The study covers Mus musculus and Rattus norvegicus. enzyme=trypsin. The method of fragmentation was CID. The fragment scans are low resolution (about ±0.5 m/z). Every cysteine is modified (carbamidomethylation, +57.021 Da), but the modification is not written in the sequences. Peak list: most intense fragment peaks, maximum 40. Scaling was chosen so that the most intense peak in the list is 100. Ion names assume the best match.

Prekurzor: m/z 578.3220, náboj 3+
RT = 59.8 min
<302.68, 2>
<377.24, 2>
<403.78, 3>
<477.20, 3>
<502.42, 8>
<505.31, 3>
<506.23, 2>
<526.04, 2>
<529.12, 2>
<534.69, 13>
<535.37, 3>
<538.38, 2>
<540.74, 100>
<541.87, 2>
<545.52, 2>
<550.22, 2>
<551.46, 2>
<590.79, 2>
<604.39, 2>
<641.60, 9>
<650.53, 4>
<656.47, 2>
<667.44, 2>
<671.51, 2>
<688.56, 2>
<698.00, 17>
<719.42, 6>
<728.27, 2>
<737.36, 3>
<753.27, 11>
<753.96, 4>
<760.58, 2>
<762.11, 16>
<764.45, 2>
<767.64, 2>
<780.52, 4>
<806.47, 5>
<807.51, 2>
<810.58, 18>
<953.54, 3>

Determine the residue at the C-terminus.
Lysine, i.e. K.

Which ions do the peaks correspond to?
y14+++	540.74
y14++	810.58
y12++	698.00
y13++	762.11
y9++ or y14-H2O+++	534.69
y13-H2O++ or y13-NH3++	753.27
y11++	641.60
y6+	719.42
y7+	806.47
b7+	780.52
y8++	477.20
b5-H2O+	535.37
y7++	403.78
y4+	505.31
y8+	953.54
y5++	302.68
y5+	604.39
y7+ 13C	807.51

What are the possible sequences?
1. IPQLTLNFSDVKTEK	0.99

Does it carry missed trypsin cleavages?
1 in total, after K12.